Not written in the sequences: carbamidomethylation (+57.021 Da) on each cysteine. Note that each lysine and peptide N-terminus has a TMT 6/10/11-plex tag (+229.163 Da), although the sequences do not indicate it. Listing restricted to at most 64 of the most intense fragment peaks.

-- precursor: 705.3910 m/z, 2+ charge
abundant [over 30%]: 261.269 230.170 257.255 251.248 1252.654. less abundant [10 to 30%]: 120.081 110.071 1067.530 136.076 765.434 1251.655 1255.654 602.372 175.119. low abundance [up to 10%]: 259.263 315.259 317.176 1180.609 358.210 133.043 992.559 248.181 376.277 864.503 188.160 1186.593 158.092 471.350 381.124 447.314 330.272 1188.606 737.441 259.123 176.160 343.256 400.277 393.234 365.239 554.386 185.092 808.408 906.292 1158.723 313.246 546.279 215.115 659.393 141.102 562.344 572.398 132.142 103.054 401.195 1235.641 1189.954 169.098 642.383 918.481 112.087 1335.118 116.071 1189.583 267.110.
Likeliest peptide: IGTTYVQWGR, probability 0.99
Molecular formula: C62[13C]4H101N16[15N]O17
Error: +0.6 ppm
Cleavages seen: 7 of 9
Source protein: Uncharacterized protein (MGAL_10B070319, A0A8B6CFU8)
Protein positions: 109-118
Precursor neutral mass: 1408.767 Da
Order not shown by the fragments: W8-G9
What each peak is:
112.087	imm(R-17)
136.076	imm(Y)
158.092	y1-17
175.119	y1
215.115	y2-17
230.170	tag ion
315.259	a1
343.256	b1
400.277	b2
401.195	y3-17
546.279	y4
602.372	b4
737.441	a5
765.434	b5
808.408	y6
864.503	b6
992.559	b7
1067.530	y9

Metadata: Source species: Mytilus galloprovincialis. Experimental condition: run type: fraction series; material: gills; mixed conditions: control, solvent control (acetone) and TDCPP 10 µg/L at 7 and 28 days; extract: high pH reversed-phase peptide fraction; fraction: fraction 7. The peptides result from digestion with trypsin. Instrument: LTQ Orbitrap Elite.